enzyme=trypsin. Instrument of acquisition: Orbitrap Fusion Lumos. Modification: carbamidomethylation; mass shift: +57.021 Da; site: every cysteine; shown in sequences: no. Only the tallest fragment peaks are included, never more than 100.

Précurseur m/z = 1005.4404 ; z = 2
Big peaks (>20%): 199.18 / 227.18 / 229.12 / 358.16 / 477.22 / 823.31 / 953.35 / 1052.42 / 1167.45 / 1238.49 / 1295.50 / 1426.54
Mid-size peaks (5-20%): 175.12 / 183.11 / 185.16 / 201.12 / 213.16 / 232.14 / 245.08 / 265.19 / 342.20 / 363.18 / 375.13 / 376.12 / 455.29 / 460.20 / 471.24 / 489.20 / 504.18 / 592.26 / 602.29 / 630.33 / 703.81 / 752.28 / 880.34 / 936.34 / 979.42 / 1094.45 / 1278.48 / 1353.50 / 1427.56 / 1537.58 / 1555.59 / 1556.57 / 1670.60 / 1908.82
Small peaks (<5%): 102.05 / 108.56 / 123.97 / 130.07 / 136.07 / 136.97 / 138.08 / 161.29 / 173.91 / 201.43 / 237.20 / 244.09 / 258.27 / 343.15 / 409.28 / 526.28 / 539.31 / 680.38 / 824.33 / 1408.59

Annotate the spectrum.
175.12  y1
232.14  y2
953.35  y8
1052.42  y9
1167.45  y10
1238.49  y11
1295.50  y12
1426.54  y13
1555.59  y14
1670.60  y15
227.18  b2
455.29  b4
936.34  y8-NH3
1278.48  y12-NH3
1537.58  y14-H2O
199.18  a2
201.12  int(LD-CO)
229.12  int(LD)
244.09  int(GAD)
245.08  int(DE)
342.20  int(LLD)
358.16  int(LDE)
375.13  int(MGAD)
376.12  int(DEM)
471.24  int(LLDE)
489.20  int(LDEM)
102.05  Imm-E

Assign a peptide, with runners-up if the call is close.
ILLDEMGADVNACDNM[Oxidation]GR, 0.99

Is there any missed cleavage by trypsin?
No.

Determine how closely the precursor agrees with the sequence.
The expected m/z is 1005.4399, making the error +0.5 ppm.